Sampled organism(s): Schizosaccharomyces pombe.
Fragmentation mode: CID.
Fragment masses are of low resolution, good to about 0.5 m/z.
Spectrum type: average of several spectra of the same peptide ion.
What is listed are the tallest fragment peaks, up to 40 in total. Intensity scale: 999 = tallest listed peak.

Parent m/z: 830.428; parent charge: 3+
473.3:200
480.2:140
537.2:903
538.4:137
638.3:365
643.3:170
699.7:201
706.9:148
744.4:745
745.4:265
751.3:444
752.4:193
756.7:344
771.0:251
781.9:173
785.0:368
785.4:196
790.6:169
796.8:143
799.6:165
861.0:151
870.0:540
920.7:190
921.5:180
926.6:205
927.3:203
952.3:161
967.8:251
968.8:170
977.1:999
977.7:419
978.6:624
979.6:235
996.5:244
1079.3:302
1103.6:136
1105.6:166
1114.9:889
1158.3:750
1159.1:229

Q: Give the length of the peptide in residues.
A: The peptide has 23 residues.

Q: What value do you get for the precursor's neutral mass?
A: 2488.262 Da, which is the difference m/z − 1.00728 multiplied by 3.

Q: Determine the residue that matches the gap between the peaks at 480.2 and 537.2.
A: The spacing comes out at 57.0. That corresponds to glycine (G), residue mass 57.0.

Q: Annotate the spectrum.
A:
mz,ion
977.1,b18^2
537.2,y5
1114.9,b21^2
1158.3,b22^2
978.6,y10
870.0,b16^2
751.3,y7
785.0,b14^2
638.3,y6
756.7,b13^2
1079.3,b20^2
996.5,b19-H2O^2
979.6,y10 13C
926.6,b17^2
699.7,b12^2
752.4,y7 13C
643.3,b11^2
1105.6,b21-H2O^2
952.3,b8
861.0,b16-H2O^2
480.2,y4

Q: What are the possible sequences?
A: HTEDEIVQYGLLLGIGLTGM(+15.99)ASR - 0.99

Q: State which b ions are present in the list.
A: b8, b11, b12, b13, b14, b16, b17, b18, b20, b21 and b22.

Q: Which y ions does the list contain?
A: y4, y5, y6, y7 and y10.